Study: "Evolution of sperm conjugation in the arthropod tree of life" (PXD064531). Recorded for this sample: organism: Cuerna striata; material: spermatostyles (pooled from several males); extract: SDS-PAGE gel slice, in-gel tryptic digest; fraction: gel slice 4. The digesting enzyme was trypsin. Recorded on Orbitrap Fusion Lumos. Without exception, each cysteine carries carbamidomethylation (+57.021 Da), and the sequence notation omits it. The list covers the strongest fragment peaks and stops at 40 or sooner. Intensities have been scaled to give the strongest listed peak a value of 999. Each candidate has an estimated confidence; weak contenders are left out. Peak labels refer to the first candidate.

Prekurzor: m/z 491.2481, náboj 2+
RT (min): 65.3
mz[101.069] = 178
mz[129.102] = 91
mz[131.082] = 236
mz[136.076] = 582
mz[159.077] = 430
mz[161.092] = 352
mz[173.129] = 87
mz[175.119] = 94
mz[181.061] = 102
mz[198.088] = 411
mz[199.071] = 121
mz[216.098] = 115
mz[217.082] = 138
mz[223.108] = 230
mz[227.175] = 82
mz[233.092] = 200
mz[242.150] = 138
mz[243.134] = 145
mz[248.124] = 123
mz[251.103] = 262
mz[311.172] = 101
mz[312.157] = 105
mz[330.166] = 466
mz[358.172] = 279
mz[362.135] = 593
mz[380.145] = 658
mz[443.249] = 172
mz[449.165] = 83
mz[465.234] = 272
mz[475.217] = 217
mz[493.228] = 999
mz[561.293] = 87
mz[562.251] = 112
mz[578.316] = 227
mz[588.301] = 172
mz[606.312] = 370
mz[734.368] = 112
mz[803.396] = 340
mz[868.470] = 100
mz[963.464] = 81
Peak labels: 493.228 (b4), 380.145 (b3), 362.135 (b3-H2O), 136.076 (Y immonium), 330.166 (int(SEL)), 159.077 (int(SA)), 198.088 (int(QS-H2O)), 606.312 (b5), 161.092 (y2), 803.396 (b7-H2O), 358.172 (y4-H2O), 465.234 (a4), 251.103 (b2), 131.082 (int(SA-CO)), 223.108 (a2), 578.316 (a5), 475.217 (b4-H2O), 233.092 (b2-H2O), 443.249 (int(SELI)), 588.301 (b5-H2O), 243.134 (int(EL)), 217.082 (int(SE)), 242.150 (int(IQ)), 248.124 (y3), 199.071 (int(SE-H2O)), 216.098 (int(QS)), 734.368 (b6), 312.157 (int(SEL-H2O)), 227.175 (int(LI))
Top hit: YSELIQSAA
How sure: very high
Molecular formula: C43H68N10O16
Precursor error: +0.2 ppm
Intensity explained: 88%
Bond coverage: 6 of 8
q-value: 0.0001
From protein: Oligomycin sensitivity conferral protein (g.11618, A0A1B6EK86)
Protein positions: 201-209
Observed mass: 980.482 Da